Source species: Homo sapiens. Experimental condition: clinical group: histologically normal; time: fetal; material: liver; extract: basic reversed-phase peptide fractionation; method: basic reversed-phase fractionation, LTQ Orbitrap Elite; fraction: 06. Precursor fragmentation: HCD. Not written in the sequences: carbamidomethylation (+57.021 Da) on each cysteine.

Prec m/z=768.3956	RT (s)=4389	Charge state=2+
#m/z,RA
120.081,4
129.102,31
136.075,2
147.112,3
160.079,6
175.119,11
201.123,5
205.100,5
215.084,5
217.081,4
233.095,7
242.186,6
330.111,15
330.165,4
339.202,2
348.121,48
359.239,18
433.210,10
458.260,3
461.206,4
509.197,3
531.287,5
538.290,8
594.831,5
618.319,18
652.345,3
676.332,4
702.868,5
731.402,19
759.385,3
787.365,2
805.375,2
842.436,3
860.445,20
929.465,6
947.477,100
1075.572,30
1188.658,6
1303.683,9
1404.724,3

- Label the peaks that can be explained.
  175.119 is y1+, 359.239 is y3+, 531.287 is y5+, 618.319 is y6+, 731.402 is y7+, 860.445 is y8+, 947.477 is y9+, 1075.572 is y10+, 538.290 is y10++, 1188.658 is y11+, 594.831 is y11++, 1303.683 is y12+, 652.345 is y12++, 1404.724 is y13+, 702.868 is y13++, 233.095 is b2+, 348.121 is b3+, 461.206 is b4+, 676.332 is b6+, 805.375 is b7+, 842.436 is y8-H2O+, 929.465 is y9-H2O+, 215.084 is b2-H2O+, 330.111 is b3-H2O+, 787.365 is b7-H2O+, 205.100 is a2+, 433.210 is a4+, 759.385 is prec-H2O++, 201.123 is int IS, 217.081 is int TD, 242.186 is int LK, 330.165 is int TDL, 458.260 is int TDLK

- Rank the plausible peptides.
  MTDLKSEISGDLAR (almost certain)